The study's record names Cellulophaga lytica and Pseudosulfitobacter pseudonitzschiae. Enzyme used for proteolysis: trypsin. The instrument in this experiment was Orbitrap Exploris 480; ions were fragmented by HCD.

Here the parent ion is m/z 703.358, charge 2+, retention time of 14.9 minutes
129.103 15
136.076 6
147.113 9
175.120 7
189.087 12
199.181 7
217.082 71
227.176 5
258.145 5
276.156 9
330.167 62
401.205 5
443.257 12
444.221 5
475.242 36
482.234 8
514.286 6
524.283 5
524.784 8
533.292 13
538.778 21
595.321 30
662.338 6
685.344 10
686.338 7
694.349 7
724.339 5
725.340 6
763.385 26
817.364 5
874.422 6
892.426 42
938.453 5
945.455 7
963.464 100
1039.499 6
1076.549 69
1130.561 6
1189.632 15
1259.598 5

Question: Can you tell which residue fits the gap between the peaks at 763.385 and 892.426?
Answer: They sit 129.041 apart, and that matches glutamate (E) (residue mass 129.043).

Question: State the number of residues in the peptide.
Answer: Its length is 12 residues.

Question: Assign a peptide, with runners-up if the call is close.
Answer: SEILAETEKEEK (0.99)

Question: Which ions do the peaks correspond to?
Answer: y1-H2O = 129.103, y1 = 147.113, a2 = 189.087, int(IL-CO) = 199.181, b2 = 217.082, int(IL) = 227.176, y2-H2O = 258.145, y2 = 276.156, b3 = 330.167, y8^2 = 482.234, b5 = 514.286, y4 = 533.292, y9^2 = 538.778, y10^2 = 595.321, y5 = 662.338, precursor-H2O^2 = 694.349, y6 = 763.385, y7-H2O = 874.422, y7 = 892.426, y8-H2O = 945.455, y8 = 963.464, y9 = 1076.549, b10 = 1130.561, y10 = 1189.632, b11 = 1259.598

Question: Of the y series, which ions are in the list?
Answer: y1, y2, y4, y5, y6, y7, y8, y9 and y10.

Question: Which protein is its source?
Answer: C4-type zinc ribbon domain-containing protein (Celly_0593, F0RAN5, Cellulophaga lytica), residues 155 to 166.